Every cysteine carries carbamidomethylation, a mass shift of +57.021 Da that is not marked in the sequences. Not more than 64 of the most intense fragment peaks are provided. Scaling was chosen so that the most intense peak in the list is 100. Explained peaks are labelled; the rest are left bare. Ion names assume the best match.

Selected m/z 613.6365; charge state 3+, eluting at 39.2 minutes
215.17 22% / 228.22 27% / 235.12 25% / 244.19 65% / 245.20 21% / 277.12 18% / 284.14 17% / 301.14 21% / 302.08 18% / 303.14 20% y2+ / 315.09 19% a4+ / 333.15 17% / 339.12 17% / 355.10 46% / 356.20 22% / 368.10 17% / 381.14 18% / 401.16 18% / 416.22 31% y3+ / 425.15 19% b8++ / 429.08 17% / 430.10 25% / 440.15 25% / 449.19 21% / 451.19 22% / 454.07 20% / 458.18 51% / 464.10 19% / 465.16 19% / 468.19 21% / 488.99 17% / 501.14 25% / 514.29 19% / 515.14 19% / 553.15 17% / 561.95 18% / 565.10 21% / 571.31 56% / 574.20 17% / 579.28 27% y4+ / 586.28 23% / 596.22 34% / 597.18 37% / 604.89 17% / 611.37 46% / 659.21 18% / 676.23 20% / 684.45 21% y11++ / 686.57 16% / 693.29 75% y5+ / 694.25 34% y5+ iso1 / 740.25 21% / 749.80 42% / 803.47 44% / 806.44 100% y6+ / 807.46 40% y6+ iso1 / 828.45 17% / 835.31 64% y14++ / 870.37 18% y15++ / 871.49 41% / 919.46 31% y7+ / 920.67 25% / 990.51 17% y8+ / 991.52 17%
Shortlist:
* VAGDEM[+15.9949]DDAIINYIRK: 99%
Modifications: oxidation on M6
Molecular formula: C78H127N21O28S
From protein: Cell shape-determining protein MreB (mreB, Q01465)
Protein positions: 182-197
Neutral mass: 1837.888 Da
Residues the ladder does not order: G3-E5, M6-D8, R15-K16

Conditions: Origin (species): Bacillus subtilis subsp. subtilis NCIB 3610 = ATCC 6051 = DSM 10. Recorded for this sample: strain: NCIB 3610; material: pellicle biofilm cells; time: 28 h. Proteolysis was carried out with trypsin. Precursors were fragmented using HCD. Fragment masses are of low resolution, good to about 0.5 m/z.